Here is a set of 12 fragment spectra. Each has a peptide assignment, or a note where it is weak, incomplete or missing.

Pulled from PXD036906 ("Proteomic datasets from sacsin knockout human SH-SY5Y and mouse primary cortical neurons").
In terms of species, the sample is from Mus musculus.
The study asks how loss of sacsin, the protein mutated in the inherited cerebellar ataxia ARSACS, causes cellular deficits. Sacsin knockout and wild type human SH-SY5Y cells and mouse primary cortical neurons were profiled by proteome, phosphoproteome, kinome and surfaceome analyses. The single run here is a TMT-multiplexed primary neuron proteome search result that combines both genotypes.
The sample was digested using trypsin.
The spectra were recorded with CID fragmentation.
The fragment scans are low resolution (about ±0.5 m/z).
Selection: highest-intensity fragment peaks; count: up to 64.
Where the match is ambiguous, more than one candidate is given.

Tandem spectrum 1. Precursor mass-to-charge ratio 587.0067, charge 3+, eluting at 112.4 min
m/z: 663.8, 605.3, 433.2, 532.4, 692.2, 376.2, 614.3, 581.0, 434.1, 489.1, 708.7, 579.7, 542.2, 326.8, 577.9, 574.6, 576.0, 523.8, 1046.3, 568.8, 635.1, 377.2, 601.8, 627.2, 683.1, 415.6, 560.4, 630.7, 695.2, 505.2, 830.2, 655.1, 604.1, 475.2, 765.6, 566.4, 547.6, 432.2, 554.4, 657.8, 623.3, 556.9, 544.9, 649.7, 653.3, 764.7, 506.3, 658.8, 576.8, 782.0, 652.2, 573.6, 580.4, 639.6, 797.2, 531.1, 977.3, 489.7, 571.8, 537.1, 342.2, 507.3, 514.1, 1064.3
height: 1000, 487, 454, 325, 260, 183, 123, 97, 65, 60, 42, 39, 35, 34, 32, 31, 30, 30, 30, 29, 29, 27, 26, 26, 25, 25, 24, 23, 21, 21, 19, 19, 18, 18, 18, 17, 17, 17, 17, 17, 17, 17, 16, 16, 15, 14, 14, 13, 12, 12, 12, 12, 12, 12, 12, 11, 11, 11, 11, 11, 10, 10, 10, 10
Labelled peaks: 376.2 (y1), 433.2 (y2), 532.4 (y3), 695.2 (y4), 489.1 (b7²⁺), 614.3 (b9²⁺), 663.8 (b10²⁺), 692.2 (b11²⁺), 523.8 (b8-H2O²⁺), 605.3 (b9-H2O²⁺), 581.0 (precursor-H2O³⁺), 377.2 (y1+i), 434.1 (y2+i)
Peptide: [TMT6plex]-SALSEIFSYVGK[TMT6plex]
Chance of being right: 99%
Chemical formula: C76[13C]8H133N15[15N]2O23 | Bond coverage: 5 of 11 | Neutral mass: 1757.998 Da

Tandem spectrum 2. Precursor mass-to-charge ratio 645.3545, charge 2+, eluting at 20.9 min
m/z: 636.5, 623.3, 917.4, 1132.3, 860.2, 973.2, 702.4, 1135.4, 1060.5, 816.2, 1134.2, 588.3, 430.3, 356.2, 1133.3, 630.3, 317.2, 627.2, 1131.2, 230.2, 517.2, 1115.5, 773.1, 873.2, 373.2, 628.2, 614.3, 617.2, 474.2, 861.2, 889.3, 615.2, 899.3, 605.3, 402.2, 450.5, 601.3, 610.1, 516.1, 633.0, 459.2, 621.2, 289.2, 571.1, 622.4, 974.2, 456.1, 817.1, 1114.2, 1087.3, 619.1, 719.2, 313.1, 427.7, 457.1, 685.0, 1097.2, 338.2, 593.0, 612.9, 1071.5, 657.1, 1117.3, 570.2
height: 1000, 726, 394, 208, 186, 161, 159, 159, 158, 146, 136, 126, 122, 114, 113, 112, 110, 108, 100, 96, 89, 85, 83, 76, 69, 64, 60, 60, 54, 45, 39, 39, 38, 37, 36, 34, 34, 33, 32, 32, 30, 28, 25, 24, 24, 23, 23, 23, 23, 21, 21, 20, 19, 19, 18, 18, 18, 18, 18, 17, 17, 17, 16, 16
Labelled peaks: 373.2 (y3), 474.2 (y4), 773.1 (y7), 860.2 (y8), 973.2 (y9), 317.2 (b1), 430.3 (b2), 517.2 (b3), 816.2 (b6), 917.4 (b7), 1115.5 (b9), 356.2 (y3-NH3), 456.1 (y4-H2O), 899.3 (b7-H2O), 289.2 (a1), 402.2 (a2), 588.3 (b4 or y5), 702.4 (y6 or b5), 636.5 (precursor-H2O²⁺), 817.1 (b6+i), 861.2 (y8+i), 974.2 (y9+i)
Peptide: [TMT6plex]-SLSANNTPTR
Chance of being right: 99%
Chemical formula: C50[13C]4H93N16[15N]O19 | Bond coverage: 6 of 9 | Neutral mass: 1288.694 Da

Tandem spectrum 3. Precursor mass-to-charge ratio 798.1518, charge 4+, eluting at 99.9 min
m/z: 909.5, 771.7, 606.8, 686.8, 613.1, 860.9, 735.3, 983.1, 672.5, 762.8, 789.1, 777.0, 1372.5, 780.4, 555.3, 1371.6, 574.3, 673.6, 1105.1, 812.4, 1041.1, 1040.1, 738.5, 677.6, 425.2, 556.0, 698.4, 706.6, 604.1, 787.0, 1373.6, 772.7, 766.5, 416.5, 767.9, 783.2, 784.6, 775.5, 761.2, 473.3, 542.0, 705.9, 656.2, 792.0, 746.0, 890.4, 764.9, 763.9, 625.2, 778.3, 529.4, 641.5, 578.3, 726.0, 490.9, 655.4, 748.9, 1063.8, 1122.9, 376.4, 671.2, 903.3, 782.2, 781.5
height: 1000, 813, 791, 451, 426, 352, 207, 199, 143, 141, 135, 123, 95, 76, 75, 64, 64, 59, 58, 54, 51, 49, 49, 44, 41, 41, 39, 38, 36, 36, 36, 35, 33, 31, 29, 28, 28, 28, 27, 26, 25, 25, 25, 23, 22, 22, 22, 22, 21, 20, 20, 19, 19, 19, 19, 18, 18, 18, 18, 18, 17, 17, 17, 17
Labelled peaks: 860.9 (y10²⁺), 909.5 (y11²⁺), 983.1 (y12²⁺), 613.1 (b8²⁺), 686.8 (b9²⁺), 735.3 (b10²⁺), 762.8 (y4 or b4)
Peptide: [TMT6plex]-FTFHSMEDFPPPDEYK[TMT6plex]PC[Carbamidomethyl]Q[Deamidated]K[TMT6plex] picked at isotope +1
Chance of being right: 75%
Not ruled out: [TMT6plex]-FTFHSMEDFPPPDEYK[TMT6plex]PC[Carbamidomethyl]QK[TMT6plex] picked at isotope +2 - 10%
Neutral mass: 3188.578 Da (M+1 peak)

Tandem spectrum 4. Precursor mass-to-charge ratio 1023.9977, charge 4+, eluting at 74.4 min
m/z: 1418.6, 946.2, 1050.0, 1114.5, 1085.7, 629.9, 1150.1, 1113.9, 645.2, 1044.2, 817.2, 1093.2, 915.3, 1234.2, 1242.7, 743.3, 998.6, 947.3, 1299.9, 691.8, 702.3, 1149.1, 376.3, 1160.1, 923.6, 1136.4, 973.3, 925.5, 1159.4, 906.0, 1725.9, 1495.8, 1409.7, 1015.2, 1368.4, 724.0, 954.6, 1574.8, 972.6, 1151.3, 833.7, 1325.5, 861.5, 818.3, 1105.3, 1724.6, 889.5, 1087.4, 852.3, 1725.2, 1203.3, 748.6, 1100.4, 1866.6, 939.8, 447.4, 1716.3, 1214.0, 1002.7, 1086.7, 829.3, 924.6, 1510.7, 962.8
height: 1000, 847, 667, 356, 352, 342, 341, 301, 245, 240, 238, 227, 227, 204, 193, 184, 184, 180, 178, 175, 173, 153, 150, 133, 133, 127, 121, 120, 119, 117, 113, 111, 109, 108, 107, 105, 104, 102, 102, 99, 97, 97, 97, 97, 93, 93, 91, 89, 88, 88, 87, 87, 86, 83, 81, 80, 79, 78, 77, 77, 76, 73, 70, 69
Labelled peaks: 376.3 (y1), 447.4 (y2), 629.9 (y10²⁺), 972.6 (y16²⁺), 1085.7 (y18²⁺), 724.0 (y18³⁺), 1114.5 (y19²⁺), 743.3 (y19³⁺), 1214.0 (y21²⁺), 1242.7 (y22²⁺), 1299.9 (y23²⁺), 923.6 (y25³⁺), 998.6 (y27³⁺), 1050.0 (y29³⁺), 1100.4 (b10), 1325.5 (b12), 1495.8 (b14), 1866.6 (b18), 962.8 (b19²⁺), 1418.6 (b27²⁺), 645.2 (y4 or b5), 702.3 (y5 or b6), 817.2 (y6 or b7), 946.2 (y7 or b8), 1724.6 (y32²⁺ or b33²⁺)
Peptide: [TMT6plex]-SGIGTGDEPGPQGLNGEAGPEDPSRETPSQEN[Deamidated]GPTAK[TMT6plex]
Chance of being right: 40%
Not ruled out: [TMT6plex]-SGIGTGDEPGPQGLNGEAGPEDPSRETPSQ[Deamidated]ENGPTAK[TMT6plex] - 5%; another sequence or form - 55%
Neutral mass: 4091.962 Da

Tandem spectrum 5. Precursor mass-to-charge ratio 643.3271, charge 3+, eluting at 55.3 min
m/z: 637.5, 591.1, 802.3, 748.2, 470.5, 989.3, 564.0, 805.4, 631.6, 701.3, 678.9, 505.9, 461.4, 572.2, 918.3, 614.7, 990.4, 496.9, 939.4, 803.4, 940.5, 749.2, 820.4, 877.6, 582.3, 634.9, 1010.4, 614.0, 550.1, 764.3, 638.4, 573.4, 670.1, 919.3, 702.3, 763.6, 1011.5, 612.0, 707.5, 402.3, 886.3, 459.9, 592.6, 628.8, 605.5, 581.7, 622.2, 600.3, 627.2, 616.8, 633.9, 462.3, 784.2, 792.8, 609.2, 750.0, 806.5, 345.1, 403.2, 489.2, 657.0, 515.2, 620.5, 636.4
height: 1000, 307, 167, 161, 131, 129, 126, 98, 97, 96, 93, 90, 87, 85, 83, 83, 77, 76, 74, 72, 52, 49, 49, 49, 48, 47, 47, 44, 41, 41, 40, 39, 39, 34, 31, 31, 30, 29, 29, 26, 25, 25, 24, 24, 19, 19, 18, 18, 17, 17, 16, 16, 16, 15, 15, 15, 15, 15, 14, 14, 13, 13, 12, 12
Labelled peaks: 572.2 (y5), 701.3 (y6), 802.3 (y7), 939.4 (y8), 470.5 (y8²⁺), 1010.4 (y9), 505.9 (y9²⁺), 591.1 (y11²⁺), 748.2 (b6), 918.3 (b8), 989.3 (b9), 564.0 (b10²⁺), 614.7 (b11²⁺), 678.9 (b12²⁺), 820.4 (b15²⁺), 461.4 (y8-H2O²⁺), 637.5 (precursor-H2O³⁺), 573.4 (y5+i), 702.3 (y6+i), 749.2 (b6+i), 803.4 (y7+i), 919.3 (b8+i), 940.5 (y8+i), 990.4 (b9+i), 1011.5 (y9+i)
Peptide: [TMT6plex]-N[Deamidated]GSSGDGIAHTEGILNR
Chance of being right: 90%
Chemical formula: C76[13C]4H131N24[15N]O30 | Bond coverage: 7 of 16 | Neutral mass: 1926.959 Da

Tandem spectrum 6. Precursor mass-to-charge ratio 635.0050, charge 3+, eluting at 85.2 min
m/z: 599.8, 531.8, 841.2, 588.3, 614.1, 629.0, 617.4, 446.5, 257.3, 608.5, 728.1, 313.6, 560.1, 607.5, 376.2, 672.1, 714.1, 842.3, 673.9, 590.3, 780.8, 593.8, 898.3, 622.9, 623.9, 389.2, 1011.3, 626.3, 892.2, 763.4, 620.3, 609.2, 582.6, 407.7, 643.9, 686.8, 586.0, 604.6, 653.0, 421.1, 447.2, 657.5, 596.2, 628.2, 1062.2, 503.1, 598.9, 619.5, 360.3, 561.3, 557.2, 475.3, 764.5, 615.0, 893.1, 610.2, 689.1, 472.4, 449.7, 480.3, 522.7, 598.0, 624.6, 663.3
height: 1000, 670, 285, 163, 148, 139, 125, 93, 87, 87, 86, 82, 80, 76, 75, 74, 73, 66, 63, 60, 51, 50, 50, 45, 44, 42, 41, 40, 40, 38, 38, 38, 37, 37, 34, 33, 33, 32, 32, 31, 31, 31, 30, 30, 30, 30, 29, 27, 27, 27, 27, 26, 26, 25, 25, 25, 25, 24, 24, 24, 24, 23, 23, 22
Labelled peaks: 376.2 (y1), 257.3 (y2²⁺), 626.3 (y3), 313.6 (y3²⁺), 892.2 (y5), 446.5 (y5²⁺), 531.8 (y7²⁺), 588.3 (y8²⁺), 560.1 (b3), 728.1 (b5), 841.2 (b6), 898.3 (b7), 1011.3 (b8), 608.5 (y3-H2O), 629.0 (precursor-H2O³⁺), 561.3 (b3+i), 842.3 (b6+i), 893.1 (y5+i)
Peptide: [TMT6plex]-ESNPALGIDC[Trioxidation]LHK[TMT6plex]
Chance of being right: 90%
Chemical formula: C75[13C]8H137N19[15N]2O27S | Bond coverage: 8 of 12 | Neutral mass: 1901.993 Da

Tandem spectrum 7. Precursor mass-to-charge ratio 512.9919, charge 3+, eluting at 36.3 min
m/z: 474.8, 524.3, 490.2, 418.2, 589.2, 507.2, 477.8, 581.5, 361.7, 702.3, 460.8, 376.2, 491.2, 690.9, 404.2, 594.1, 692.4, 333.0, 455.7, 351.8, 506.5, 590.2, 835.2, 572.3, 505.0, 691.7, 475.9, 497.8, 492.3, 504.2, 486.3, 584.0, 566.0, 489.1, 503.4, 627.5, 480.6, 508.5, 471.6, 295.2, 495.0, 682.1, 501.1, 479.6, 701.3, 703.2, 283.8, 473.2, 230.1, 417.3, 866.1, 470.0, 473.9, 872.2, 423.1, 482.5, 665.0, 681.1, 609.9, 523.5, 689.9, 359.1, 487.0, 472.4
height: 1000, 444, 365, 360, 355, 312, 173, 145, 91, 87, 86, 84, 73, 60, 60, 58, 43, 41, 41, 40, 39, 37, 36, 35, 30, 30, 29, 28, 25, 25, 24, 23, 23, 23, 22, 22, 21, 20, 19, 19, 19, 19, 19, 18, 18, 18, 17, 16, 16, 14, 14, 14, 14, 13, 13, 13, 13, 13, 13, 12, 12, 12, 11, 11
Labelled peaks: 376.2 (y1), 490.2 (y2), 589.2 (y3), 702.3 (y4), 486.3 (y7²⁺), 333.0 (b4²⁺), 361.7 (b5²⁺), 835.2 (b6), 418.2 (b6²⁺), 474.8 (b7²⁺), 524.3 (b8²⁺), 581.5 (b9²⁺), 477.8 (y7-NH3²⁺), 507.2 (precursor-H2O³⁺), 491.2 (y2+i), 703.2 (y4+i)
Peptide: [TMT6plex]-QHAVGIIVNK[TMT6plex]
Chance of being right: 99%
Chemical formula: C64[13C]8H123N17[15N]2O17 | Bond coverage: 7 of 9 | Neutral mass: 1535.954 Da

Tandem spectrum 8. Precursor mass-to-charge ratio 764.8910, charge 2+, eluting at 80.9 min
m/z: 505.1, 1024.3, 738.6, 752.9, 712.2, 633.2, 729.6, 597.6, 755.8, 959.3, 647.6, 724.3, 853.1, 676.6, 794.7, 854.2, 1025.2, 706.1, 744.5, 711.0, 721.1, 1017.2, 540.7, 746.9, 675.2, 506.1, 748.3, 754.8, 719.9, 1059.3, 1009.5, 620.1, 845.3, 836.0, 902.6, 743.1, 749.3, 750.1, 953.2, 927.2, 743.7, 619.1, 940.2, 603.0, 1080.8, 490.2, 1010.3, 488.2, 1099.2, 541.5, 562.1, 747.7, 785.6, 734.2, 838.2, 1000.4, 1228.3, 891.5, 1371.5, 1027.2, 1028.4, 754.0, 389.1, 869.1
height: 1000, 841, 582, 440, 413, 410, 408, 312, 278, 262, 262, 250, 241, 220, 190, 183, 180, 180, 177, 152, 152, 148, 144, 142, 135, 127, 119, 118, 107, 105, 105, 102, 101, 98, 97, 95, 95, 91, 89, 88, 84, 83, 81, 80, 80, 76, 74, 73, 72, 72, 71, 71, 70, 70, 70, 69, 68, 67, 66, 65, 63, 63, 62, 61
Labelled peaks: 505.1 (y4), 620.1 (y5), 1228.3 (y11), 562.1 (b4), 675.2 (b5), 1024.3 (b8), 488.2 (y4-NH3), 603.0 (y5-NH3), 891.5 (b7-H2O), 734.2 (a6), 755.8 (precursor-H2O²⁺), 506.1 (y4+i), 1025.2 (b8+i)
Peptide: [TMT6plex]-AGGFISFN[Deamidated]GSWR
Chance of being right: 55%
Not ruled out: another sequence or form - 45%
Neutral mass: 1527.767 Da

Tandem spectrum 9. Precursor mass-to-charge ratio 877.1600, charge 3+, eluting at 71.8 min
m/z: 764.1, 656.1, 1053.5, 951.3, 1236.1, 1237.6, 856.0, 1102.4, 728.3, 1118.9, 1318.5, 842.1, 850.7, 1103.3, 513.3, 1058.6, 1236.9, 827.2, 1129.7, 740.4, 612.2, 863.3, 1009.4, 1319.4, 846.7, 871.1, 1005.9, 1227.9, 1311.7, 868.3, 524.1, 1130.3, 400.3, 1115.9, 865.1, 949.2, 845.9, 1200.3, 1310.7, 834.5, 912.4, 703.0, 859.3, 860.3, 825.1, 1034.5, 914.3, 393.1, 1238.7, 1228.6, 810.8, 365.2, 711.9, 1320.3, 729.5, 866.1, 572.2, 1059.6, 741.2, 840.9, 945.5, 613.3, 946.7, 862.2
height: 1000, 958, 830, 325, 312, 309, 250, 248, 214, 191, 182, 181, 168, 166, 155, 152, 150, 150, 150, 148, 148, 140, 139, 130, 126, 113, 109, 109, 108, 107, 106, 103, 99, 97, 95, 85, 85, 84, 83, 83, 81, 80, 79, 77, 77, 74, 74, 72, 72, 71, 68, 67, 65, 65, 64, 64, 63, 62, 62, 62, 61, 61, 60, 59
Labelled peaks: 728.3 (y6), 1310.7 (y10), 656.1 (y10²⁺), 764.1 (y12²⁺), 1009.4 (y16²⁺), 1058.6 (y17²⁺), 400.3 (b2), 513.3 (b3), 612.2 (b4), 740.4 (b5), 1102.4 (b8), 1318.5 (b10), 951.3 (b14²⁺), 1129.7 (b17²⁺), 1227.9 (b19²⁺), 729.5 (y6+i), 741.2 (b5+i), 1103.3 (b8+i), 1319.4 (b10+i)
Peptide: [TMT6plex]-GLLVQSC[Carbamidomethyl]DSEPAGK[TMT6plex]PLFPVR picked at isotope +1
Chance of being right: 99%
Chemical formula: C112[13C]8H196N28[15N]2O33S | Bond coverage: 9 of 19 | Neutral mass: 2628.458 Da (M+1 peak)

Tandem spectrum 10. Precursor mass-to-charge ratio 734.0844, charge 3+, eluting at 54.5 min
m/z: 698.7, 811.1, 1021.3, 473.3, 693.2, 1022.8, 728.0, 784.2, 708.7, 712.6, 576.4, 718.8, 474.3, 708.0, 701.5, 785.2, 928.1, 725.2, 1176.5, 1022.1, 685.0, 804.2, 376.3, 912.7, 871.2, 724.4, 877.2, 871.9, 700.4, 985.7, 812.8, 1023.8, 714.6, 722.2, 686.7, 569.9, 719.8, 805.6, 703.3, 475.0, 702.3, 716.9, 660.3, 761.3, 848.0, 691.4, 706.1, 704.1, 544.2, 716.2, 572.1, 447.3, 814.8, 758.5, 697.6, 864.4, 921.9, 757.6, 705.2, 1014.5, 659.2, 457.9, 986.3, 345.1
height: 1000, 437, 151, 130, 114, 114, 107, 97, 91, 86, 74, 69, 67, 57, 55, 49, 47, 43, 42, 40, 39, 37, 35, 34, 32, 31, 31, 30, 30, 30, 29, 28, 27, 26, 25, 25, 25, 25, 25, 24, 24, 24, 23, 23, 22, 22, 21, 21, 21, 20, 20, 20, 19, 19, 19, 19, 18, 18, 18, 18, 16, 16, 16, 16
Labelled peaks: 804.2 (y5), 708.7 (y10²⁺), 871.2 (y13²⁺), 572.1 (b3), 685.0 (b4), 784.2 (b5), 698.7 (b10²⁺), 785.2 (b5+i)
Peptide: [TMT6plex]-DINLVPTRQEVEAEK[TMT6plex] picked at isotope +1
Chance of being right: 99%
Chemical formula: C90[13C]8H165N23[15N]2O31 | Bond coverage: 5 of 14 | Neutral mass: 2199.231 Da (M+1 peak)

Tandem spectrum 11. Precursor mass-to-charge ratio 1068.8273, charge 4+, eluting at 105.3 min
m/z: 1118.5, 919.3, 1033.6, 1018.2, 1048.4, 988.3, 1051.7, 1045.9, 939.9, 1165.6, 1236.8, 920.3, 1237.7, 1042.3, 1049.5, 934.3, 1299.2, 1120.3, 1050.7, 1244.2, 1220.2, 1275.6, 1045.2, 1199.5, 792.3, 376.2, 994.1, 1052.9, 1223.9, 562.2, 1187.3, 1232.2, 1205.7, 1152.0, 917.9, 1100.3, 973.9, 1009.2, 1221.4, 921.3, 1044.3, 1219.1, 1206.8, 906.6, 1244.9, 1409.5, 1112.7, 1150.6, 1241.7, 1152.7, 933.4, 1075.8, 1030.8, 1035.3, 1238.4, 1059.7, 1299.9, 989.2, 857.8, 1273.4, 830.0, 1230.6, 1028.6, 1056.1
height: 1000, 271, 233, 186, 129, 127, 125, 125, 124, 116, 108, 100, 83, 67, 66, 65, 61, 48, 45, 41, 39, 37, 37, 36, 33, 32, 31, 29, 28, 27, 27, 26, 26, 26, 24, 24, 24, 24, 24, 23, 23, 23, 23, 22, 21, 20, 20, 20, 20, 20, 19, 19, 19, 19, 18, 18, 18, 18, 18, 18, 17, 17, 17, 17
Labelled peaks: 376.2 (y1), 562.2 (y3), 919.3 (y6), 1048.4 (y7), 1165.6 (b6), 973.9 (b12²⁺), 1152.0 (b16²⁺), 1244.2 (b18²⁺), 939.9 (b21³⁺), 1051.7 (b24³⁺), 1118.5 (b26³⁺ or y19-H2O²⁺), 920.3 (y6+i), 1049.5 (y7+i)
Peptide: [TMT6plex]-VK[TMT6plex]VENHYDFQDIASVVALTQTYATAEPFIDAK[TMT6plex] picked at isotope +1
Chance of being right: 98%
Chemical formula: C187[13C]12H307N42[15N]3O58 | Bond coverage: 10 of 31 | Neutral mass: 4271.280 Da (M+1 peak)

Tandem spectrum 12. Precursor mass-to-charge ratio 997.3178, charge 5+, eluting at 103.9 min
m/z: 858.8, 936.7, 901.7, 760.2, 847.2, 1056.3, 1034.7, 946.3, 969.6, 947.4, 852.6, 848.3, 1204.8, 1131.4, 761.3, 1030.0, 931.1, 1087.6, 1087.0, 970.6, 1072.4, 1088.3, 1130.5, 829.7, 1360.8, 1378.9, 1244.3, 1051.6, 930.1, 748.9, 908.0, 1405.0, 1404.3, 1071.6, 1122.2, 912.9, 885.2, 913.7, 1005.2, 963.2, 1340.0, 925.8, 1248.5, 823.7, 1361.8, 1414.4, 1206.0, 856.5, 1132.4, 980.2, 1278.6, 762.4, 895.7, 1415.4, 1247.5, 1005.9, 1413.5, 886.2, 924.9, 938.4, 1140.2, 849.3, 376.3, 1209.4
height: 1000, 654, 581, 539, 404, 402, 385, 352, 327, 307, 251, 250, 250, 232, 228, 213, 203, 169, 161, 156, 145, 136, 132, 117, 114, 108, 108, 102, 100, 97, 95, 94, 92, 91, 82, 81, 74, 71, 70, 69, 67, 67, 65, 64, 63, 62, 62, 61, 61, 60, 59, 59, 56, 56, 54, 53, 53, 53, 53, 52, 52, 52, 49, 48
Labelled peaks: 376.3 (y1), 760.2 (y5), 847.2 (y6), 946.3 (y7), 1087.0 (y19²⁺), 1130.5 (y20²⁺), 1247.5 (y22²⁺), 885.2 (b6), 856.5 (b11²⁺), 912.9 (b12²⁺), 969.6 (b13²⁺), 1071.6 (b15²⁺), 1122.2 (b16²⁺), 1360.8 (b20²⁺), 1404.3 (b21²⁺), 761.3 (y5+i), 848.3 (y6+i), 886.2 (b6+i)
Peptide: [TMT6plex]-TQEPAEPQK[TMT6plex]DELLGFTDQSFSPEDAESLSVLSVVSPDTAK[TMT6plex] picked at isotope +3
Chance of being right: 90%
Chemical formula: C210[13C]12H351N48[15N]3O77 | Bond coverage: 13 of 39 | Neutral mass: 4981.553 Da (M+3 peak)